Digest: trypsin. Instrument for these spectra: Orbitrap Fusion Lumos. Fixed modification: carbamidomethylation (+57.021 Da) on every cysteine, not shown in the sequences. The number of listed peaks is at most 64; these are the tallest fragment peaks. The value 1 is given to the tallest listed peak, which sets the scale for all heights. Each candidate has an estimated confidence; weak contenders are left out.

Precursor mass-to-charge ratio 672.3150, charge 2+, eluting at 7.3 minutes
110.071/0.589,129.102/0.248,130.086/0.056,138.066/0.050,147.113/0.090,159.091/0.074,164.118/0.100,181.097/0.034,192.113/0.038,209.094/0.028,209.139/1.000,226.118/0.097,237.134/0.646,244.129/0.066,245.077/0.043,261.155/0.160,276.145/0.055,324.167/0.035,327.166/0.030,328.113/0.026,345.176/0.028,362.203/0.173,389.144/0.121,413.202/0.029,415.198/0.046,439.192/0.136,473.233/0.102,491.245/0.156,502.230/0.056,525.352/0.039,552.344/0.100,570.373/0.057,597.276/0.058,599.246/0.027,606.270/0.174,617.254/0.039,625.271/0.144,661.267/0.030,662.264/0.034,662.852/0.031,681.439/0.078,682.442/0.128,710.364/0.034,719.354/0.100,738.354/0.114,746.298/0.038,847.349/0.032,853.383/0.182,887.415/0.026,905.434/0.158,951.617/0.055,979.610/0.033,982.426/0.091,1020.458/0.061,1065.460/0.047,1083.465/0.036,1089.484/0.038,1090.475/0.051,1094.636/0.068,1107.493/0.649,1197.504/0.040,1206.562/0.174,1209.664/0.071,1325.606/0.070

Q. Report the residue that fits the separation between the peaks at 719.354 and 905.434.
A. The residue mass of tryptophan (W) is 186.079, which matches the gap of 186.080.

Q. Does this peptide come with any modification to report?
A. No, none.

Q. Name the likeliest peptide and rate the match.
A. HVSDWLDETNK (prob. 0.99)

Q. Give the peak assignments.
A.
ion	m/z
y(1)	147.113
y(2)	261.155
y(3)	362.203
y(4)	491.245
y(5)	606.270
y(6)	719.354
y(7)	905.434
y(8)	1020.458
y(9)	1107.493
y(10)	1206.562
b(2)	237.134
b(3)	324.167
b(4)	439.192
b(5)	625.271
b(6)	738.354
b(7)	853.383
b(8)	982.426
b(9)	1083.465
b(10)	1197.504
y(1)-H2O	129.102
y(1)-NH3	130.086
y(2)-NH3	244.129
y(3)-NH3	345.176
y(4)-H2O	473.233
y(7)-H2O	887.415
y(9)-H2O	1089.484
y(9)-NH3	1090.475
b(9)-H2O	1065.460
a(2)	209.139
a(5)	597.276
a(6)	710.364
internal DE	245.077
internal SDW	389.144
internal DWL	415.198
internal SDWL	502.230
imm(H)	110.071
imm(W)	159.091

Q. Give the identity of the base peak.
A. The peak at m/z 209.139 comes from a(2), that is, the first 2 residues (HV), charge 1+, minus CO.

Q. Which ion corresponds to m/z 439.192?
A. The m/z 439.192 peak is b(4), meaning the first 4 residues (HVSD), charge 1+.

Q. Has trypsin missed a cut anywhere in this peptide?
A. Missed cleavages: none.

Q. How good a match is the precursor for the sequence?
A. Calc. m/z 672.3149, error +0.1 ppm.